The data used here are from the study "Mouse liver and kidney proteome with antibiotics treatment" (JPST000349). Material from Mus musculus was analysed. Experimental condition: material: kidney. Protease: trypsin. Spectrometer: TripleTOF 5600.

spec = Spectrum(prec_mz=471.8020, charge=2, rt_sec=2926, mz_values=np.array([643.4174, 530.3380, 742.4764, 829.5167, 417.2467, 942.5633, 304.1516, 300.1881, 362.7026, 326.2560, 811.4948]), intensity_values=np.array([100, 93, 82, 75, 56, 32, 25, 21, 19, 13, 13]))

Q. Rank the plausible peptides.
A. LSVLLLER
Certainty: 0.90

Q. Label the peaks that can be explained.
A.
mz,ion
417.2467,y3
530.3380,y4
643.4174,y5
742.4764,y6
829.5167,y7
300.1881,b3
811.4948,y7-H2O

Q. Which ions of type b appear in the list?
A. b3.